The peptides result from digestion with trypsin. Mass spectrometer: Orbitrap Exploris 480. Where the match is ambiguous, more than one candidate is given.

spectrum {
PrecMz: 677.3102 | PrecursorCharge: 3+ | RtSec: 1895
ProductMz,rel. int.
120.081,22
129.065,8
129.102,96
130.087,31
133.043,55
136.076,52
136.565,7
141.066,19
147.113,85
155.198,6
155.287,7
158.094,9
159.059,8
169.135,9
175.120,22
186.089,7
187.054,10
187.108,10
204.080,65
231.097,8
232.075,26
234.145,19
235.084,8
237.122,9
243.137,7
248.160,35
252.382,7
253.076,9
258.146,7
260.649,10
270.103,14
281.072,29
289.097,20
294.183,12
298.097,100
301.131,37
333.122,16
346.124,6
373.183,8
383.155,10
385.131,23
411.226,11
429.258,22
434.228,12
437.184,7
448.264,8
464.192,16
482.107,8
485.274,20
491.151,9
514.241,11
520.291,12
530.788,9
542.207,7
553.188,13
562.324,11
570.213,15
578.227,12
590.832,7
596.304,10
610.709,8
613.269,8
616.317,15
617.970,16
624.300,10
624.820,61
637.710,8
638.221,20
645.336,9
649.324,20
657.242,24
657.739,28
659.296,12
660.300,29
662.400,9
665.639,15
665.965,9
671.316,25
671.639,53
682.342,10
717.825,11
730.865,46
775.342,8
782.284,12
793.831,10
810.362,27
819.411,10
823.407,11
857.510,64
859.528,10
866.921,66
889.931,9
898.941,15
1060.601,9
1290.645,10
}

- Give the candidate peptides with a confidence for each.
  C[+57.0215]HSANPN[+0.9840]GRYYIGGAYTK
How sure: very high

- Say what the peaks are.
  129.065,internal GA
129.102,y1-18
130.087,y1-17
133.043,a1
136.076,immonium Y
147.113,y1
158.094,internal AN-28
186.089,internal AN
248.160,y2
270.103,a2
298.097,b2
385.131,b3
411.226,y3
553.188,b5-17
570.213,b5
596.304,y6
616.317,y11-17^2+
624.820,y11^2+
671.316,p-18^3+
671.639,p-17^3+
682.342,y12^2+
717.825,b12^2+
730.865,y13^2+
782.284,b7
810.362,b15^2+
823.407,y15^2+
866.921,y16^2+